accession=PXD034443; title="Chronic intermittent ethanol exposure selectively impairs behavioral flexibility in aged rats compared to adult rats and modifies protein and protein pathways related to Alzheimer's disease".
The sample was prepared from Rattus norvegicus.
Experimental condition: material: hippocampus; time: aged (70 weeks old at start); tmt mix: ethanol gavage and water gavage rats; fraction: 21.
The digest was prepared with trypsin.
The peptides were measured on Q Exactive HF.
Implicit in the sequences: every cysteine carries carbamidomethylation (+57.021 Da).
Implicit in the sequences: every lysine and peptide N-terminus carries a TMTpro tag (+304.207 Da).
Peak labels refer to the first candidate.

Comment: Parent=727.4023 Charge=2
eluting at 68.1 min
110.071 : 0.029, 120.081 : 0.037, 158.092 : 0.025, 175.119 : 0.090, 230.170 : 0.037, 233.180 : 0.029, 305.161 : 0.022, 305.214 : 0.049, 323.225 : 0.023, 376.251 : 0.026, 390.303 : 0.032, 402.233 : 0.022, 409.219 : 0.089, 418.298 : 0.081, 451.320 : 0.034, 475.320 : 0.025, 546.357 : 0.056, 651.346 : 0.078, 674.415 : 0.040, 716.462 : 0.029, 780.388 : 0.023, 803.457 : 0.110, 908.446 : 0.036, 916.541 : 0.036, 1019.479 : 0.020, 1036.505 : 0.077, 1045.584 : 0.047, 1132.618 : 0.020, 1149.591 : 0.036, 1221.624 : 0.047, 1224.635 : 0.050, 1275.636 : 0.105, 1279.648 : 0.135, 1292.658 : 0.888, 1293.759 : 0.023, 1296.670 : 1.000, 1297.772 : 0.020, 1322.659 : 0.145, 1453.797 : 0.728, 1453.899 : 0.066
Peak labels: 120.081: immonium F; 158.092: y1-NH3; 175.119: y1; 305.161: y2-NH3; 305.214: intact tag; 390.303: a1; 409.219: y3; 418.298: b1; 546.357: b2; 651.346: y5; 674.415: b3; 780.388: y6; 803.457: b4; 908.446: y7; 916.541: b5; 1019.479: y8-NH3; 1036.505: y8; 1045.584: b6; 1132.618: b7; 1453.797: precursor
Candidates, best first:
1. LQQELESFR: 0.99
Modifications: only the fixed ones
Molecular formula: C58[13C]7H105N15[15N]2O20
Calculated mass: 1452.7897 Da
Intensity explained: 38%
Bonds covered: 8 of 8
Protein: Tyrosine-protein phosphatase non-receptor type 23 (Ptpn23, O88902)
Location: 1037-1045
Measured neutral mass: 1452.790 Da
Stretches of unproven order: none